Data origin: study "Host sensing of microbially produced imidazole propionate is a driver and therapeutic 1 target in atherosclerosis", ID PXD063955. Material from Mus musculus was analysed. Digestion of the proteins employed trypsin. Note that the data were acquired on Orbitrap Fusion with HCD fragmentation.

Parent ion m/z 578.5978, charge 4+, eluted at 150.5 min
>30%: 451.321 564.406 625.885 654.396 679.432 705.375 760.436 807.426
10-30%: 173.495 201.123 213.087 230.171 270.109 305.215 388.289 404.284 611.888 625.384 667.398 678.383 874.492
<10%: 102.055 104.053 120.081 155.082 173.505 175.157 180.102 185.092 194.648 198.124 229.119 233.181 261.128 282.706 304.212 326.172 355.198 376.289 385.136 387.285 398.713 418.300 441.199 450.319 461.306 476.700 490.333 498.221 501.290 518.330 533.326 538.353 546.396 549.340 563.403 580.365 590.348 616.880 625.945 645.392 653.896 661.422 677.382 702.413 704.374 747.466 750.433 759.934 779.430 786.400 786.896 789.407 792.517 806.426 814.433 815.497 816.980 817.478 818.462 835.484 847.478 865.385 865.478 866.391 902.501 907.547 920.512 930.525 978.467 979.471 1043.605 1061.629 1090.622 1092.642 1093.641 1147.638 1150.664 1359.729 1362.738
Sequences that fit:
1. (+304.21)-VEGDLK(+304.21)GPDIDIK(+304.21), 99%
Modifications: a TMTpro tag on the N-terminus, a TMTpro tag on K6 and a TMTpro tag on K13
Chemical formula: C85[13C]21H178N18[15N]6O31
Calculated mass: 2310.3616 Da
Precursor error: +0.2 ppm
Matched intensity: 63%
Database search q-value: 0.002
Protein match: AHNAK nucleoprotein (Ahnak, E9Q616)
Protein positions: 1343-1355
Order not fixed by the main ion series: none
Peak annotations: y(1) = 451.321, y(2) = 564.406, y(2)^2 = 282.706, y(3) = 679.432, y(4) = 792.517, y(5) = 907.547, y(7) = 1061.629, y(8)^2 = 747.466, b(1) = 404.284, b(2) = 533.326, b(3) = 590.348, b(4) = 705.375, b(5) = 818.462, b(6)^2 = 625.885, b(7)^2 = 654.396, b(9)^2 = 760.436, b(10)^2 = 816.980, b(11)^2 = 874.492, y(2)-H2O = 546.396, y(3)-H2O = 661.422, y(7)-H2O = 1043.605, b(6)-H2O^2 = 616.880, b(7)-H2O^2 = 645.392, a(1) = 376.289, a(4) = 677.382, internal GP = 155.082, internal PD-CO = 185.092, internal DL-CO = 201.123, internal PD = 213.087, internal DL = 229.119, internal GPD = 270.109, internal PDI = 326.172, internal PDID = 441.199, internal K(+304.21)G = 490.333, internal K(+304.21)GPD = 702.413, Imm-E = 102.055, whole tag = 305.215, b(10)^2+i = 817.478
Probable co-eluting peptide: (+304.21)-LMEEIM(+15.99)SEK(+304.21), charge 3, m/z 578.65; its peaks: b(2) = 549.340, y(2) = 580.365, y(3) = 667.398, b(3) = 678.383, b(4) = 807.426, y(4) = 814.433, b(5) = 920.512